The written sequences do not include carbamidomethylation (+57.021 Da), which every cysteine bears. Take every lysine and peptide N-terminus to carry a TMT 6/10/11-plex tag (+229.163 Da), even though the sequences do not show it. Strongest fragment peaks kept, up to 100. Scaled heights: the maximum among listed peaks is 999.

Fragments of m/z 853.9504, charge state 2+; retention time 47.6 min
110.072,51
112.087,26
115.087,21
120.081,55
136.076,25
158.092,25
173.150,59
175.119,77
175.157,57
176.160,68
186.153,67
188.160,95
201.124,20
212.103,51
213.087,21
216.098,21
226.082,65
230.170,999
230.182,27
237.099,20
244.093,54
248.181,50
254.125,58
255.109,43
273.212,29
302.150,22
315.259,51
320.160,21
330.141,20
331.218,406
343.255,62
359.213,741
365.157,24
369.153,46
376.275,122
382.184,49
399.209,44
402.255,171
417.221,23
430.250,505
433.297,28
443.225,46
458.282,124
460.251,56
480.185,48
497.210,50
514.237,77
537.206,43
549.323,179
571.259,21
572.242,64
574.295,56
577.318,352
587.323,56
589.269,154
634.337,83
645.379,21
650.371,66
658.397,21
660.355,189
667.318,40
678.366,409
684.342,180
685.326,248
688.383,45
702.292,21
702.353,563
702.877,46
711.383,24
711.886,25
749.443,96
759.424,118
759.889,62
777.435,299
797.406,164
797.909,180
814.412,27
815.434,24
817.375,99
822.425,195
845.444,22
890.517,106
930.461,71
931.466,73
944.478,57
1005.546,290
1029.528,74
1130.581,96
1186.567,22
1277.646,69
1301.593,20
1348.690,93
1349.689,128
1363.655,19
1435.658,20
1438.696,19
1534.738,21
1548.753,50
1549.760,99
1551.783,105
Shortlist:
* EAFTVIDQNRDGI (confidence 99%)
Theoretical neutral mass: 1705.8838 Da; Mass error: +1.4 ppm; Intensity explained: 69%; Bonds covered: 10 of 12; Precursor neutral mass: 1705.886 Da; Peptide ends: one end was not made by the enzyme
What each peak is:
ion	m/z
imm(R-17)	112.09
imm(F)	120.08
internal-TV	201.12
internal-DQ-28	216.10
whole tag	230.17
internal-DQ	244.09
internal-AFT-18	302.15
internal-AFT	320.16
a1	331.22
b1	359.21
internal-QNR	399.21
a2	402.26
b2	430.25
y4-17	443.23
y4	460.25
internal-DQNR	514.24
a3	549.32
y5	574.30
b3	577.32
a4	650.37
b4-18	660.36
b4	678.37
y6-18	684.34
y6-17	685.33
y6	702.35
a5	749.44
b5-18	759.42
b11^2	759.89
b5	777.44
y7	817.38
b6	890.52
y8	930.46
y8 iso1	931.47
b7	1005.55
y9	1029.53
y10	1130.58
y11	1277.65
y12	1348.69
y12 iso1	1349.69

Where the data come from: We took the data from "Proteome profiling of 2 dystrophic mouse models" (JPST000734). Sample organism: Mus musculus. Sample conditions: strain: C57BL/6 background; material: tibialis anterior muscle; health: mixed: healthy and Duchenne muscular dystrophy models; time: 80 weeks of age; multiplexed genotypes: wild type, mdx, mdx52 (3 mice each); fraction: IEF fraction 15. Proteins were proteolysed with trypsin. Fragmentation was carried out by HCD, with Q Exactive as the instrument.